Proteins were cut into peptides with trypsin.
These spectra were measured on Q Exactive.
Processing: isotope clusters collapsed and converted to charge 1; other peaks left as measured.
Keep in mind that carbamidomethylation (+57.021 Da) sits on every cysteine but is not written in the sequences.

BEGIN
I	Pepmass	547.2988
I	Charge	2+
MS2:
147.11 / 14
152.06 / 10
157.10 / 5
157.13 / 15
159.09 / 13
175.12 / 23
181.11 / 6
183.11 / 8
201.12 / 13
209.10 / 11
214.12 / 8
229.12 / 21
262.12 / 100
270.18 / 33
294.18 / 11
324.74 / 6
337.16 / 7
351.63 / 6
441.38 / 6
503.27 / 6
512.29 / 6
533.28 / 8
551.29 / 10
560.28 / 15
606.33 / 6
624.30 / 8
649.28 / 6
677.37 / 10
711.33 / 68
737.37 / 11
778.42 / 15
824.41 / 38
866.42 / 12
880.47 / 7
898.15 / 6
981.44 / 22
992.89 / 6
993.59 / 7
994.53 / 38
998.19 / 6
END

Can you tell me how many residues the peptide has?
Number of residues: 10.

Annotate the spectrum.
147.11 [y_1+], 157.10 [b_2+], 270.18 [b_3+], 294.18 [y_2+], 624.30 [y_5+], 711.33 [y_6+], 824.41 [y_7+], 994.53 [y_9+]

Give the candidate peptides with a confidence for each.
VGLLSSDQFK
Estimated confidence: 0.99